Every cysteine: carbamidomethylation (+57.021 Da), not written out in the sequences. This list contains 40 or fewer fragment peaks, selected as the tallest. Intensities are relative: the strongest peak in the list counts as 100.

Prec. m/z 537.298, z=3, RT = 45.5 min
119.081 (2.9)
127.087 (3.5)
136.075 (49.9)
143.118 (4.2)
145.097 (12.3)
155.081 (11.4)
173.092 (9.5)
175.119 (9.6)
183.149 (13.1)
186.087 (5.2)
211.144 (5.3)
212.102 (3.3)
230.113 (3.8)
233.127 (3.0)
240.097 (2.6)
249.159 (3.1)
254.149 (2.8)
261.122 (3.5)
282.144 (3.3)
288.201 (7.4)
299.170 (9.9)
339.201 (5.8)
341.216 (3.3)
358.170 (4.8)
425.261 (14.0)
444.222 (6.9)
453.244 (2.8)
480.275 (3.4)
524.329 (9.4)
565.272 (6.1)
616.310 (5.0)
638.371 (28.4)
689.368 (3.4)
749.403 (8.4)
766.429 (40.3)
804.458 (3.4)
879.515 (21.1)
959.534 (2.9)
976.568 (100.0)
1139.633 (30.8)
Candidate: ATQGIYPLQNVHIR
How sure: very strong
Elemental formula: C72H116N22O20
Calculated monoisotopic mass: 1608.8736 Da
Matched intensity: 91%
Cleavages seen: 11 of 13
Protein's organism: Sordaria macrospora
Observed mass: 1608.872 Da
Residues whose order the peaks leave open: A1-T2, Q3-G4
Peak labels:
119.081 (2.9) "n/a"
127.087 (3.5) "n/a"
136.075 (49.9) "immonium Y"
143.118 (4.2) "n/a"
145.097 (12.3) "a2"
155.081 (11.4) "b2-H2O"
173.092 (9.5) "b2"
175.119 (9.6) "y1"
183.149 (13.1) "internal PL-CO"
186.087 (5.2) "internal QG"
211.144 (5.3) "internal PL"
212.102 (3.3) "internal TQ-H2O"
230.113 (3.8) "internal TQ"
233.127 (3.0) "internal YP-CO"
240.097 (2.6) "n/a"
249.159 (3.1) "n/a"
254.149 (2.8) "n/a"
261.122 (3.5) "internal YP"
282.144 (3.3) "n/a"
288.201 (7.4) "y2"
299.170 (9.9) "internal QGI"
339.201 (5.8) "internal PLQ"
341.216 (3.3) "n/a"
358.170 (4.8) "b4"
425.261 (14.0) "y3"
444.222 (6.9) "n/a"
453.244 (2.8) "b5-H2O"
480.275 (3.4) "y8-NH3 2+"
524.329 (9.4) "y4"
565.272 (6.1) "n/a"
616.310 (5.0) "b6-H2O"
638.371 (28.4) "y5"
689.368 (3.4) "internal PLQNVH"
749.403 (8.4) "y6-NH3"
766.429 (40.3) "y6"
804.458 (3.4) "n/a"
879.515 (21.1) "y7"
959.534 (2.9) "y8-NH3"
976.568 (100.0) "y8"
1139.633 (30.8) "y9"

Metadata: Sample species: Sordaria macrospora. The sample: strain: R19027 (wild type); genotype: wild type; genome: PRJNA391581; material: mycelium; time: 7 days; medium: BMM liquid medium; method: trypsin digestion, pH 8. Proteolysis was carried out with trypsin.